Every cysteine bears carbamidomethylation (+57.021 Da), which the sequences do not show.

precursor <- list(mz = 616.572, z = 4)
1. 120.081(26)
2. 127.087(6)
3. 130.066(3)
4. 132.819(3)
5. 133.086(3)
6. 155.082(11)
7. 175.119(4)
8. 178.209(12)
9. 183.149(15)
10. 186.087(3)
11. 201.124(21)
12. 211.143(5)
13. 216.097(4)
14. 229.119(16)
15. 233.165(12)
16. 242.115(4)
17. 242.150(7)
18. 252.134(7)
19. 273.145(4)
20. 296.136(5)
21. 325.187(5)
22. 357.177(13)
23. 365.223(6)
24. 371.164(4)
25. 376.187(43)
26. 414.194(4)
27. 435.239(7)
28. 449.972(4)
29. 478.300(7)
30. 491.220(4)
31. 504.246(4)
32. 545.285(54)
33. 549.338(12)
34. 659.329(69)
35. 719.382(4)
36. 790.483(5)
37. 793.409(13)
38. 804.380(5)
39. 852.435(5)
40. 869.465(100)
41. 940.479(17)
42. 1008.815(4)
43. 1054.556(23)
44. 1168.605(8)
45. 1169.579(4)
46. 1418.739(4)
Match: GPPILAEDFLDIQGQPINPWSR (99%)
Modified residues: none | Elemental formula: C113H171N29O33 | Calculated monoisotopic mass: 2462.2594 Da | Intensity explained: 85% | Bonds covered: 13 of 21 | Precursor neutral mass: 2462.259 Da | Residues the ladder does not order: G1-P2, E7-D8, L10-D11, I12-Q13, G14-Q15, P16-I17, P19-S21
Peak labels:
y(1) +R 175.119
y(4) +PWS 545.285
y(4)²⁺ 273.145
y(5) +N 659.329
y(7) +PI 869.465
y(7)²⁺ 435.239
y(9) +GQ 1054.556
b(2) +GP 155.082
b(3) +P 252.134
b(4) +I 365.223
b(5) +L 478.300
b(6) +A 549.338
b(8) +ED 793.409
b(9) +F 940.479
b(11) +LD 1168.605
y(7)-NH3 852.435
a(2) 127.087
internal PI-CO 183.149
internal QG 186.087
internal LD-CO 201.124
internal PI 211.143
internal LD 229.119
internal IQ 242.150
internal PIN 325.187
internal DIQ 357.177
internal DFL 376.187
Imm-F 120.081

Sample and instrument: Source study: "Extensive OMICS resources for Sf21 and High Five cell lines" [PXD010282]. The study covers Spodoptera frugiperda and Trichoplusia ni. The sample: strain: High Five; material: cells; extract: tryptic peptides, high pH reversed-phase prefractionated; method: MaxQuant Andromeda peak list, HCD FTMS. The digesting enzyme was trypsin. The peak lists were processed by MaxQuant, which moves fragments of known charge to their 1+ m/z.